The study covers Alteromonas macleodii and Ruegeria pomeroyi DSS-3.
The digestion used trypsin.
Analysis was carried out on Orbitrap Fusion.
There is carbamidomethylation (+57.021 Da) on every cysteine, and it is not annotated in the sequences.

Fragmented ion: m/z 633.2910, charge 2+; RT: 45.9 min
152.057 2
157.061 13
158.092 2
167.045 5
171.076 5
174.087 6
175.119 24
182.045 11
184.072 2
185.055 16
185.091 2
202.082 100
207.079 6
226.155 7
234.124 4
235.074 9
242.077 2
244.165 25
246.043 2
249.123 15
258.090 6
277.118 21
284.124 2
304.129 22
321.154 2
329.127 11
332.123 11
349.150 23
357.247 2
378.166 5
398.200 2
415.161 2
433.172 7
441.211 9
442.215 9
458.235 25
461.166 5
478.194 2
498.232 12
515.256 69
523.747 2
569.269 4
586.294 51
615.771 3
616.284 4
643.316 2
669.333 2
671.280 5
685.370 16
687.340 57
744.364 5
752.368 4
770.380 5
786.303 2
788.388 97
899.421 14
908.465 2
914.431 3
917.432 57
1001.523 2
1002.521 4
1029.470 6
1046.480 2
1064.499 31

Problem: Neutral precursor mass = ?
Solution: 1264.567 Da [(m/z − 1.00728) × 2].

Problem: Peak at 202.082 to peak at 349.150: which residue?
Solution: gap=147.068; residue=phenylalanine (F); residue mass=147.068

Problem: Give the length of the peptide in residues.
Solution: The peptide is 12 residues long.

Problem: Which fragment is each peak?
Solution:
202.082	b2
788.388	y8
515.256	y5
917.432	y9
687.340	y7
586.294	y6
1064.499	y10
458.235	y4
175.119	y1
349.150	b3
277.118	internal FE
185.055	b2-NH3
249.123	internal FE-CO
899.421	y9-H2O
498.232	y5-NH3
332.123	b3-NH3
441.211	y4-NH3
174.087	a2
770.380	y8-H2O
378.166	internal FET
461.166	b4-NH3
569.269	y6-NH3
321.154	a3
523.747	y10-H2O^2
478.194	b4
158.092	y1-NH3
669.333	y7-H2O
184.072	b2-H2O
1046.480	y10-H2O
284.124	internal PGE

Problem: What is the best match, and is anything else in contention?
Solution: SNFETTAGPGER
Match confidence: 99%
Other candidates: none in contention

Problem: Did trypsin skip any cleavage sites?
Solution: None were missed.